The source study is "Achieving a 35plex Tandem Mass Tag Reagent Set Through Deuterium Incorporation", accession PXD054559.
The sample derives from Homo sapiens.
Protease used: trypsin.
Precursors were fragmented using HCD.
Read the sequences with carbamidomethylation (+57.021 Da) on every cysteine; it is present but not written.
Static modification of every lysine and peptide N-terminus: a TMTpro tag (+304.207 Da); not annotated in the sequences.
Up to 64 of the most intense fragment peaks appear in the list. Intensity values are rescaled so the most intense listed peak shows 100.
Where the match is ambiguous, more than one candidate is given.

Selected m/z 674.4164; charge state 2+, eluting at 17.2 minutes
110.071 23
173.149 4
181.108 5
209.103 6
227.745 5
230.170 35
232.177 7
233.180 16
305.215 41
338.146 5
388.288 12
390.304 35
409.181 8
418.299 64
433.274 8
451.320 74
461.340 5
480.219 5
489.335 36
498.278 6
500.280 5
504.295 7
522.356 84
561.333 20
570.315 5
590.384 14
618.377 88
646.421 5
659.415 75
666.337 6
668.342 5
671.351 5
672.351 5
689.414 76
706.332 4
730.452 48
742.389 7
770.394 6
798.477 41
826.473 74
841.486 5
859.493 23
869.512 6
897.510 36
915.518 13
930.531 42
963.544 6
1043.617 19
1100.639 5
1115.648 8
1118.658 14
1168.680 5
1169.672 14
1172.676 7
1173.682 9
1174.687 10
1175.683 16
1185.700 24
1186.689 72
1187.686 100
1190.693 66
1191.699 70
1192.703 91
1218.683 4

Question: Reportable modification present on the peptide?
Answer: Nope.

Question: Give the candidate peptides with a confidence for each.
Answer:
* LAEAHAK: 99%

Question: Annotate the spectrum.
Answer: 110.071 (imm. H) | 181.108 (internal AH-CO) | 209.103 (internal AH) | 305.215 (intact tag) | 338.146 (internal EAH) | 390.304 (a1) | 409.181 (internal AEAH) | 418.299 (b1) | 451.320 (y1) | 461.340 (a2) | 489.335 (b2) | 522.356 (y2) | 590.384 (a3) | 618.377 (b3) | 659.415 (y3) | 689.414 (b4) | 730.452 (y4) | 798.477 (a5) | 826.473 (b5) | 841.486 (y5-H2O) | 859.493 (y5) | 869.512 (a6) | 897.510 (b6) | 930.531 (y6)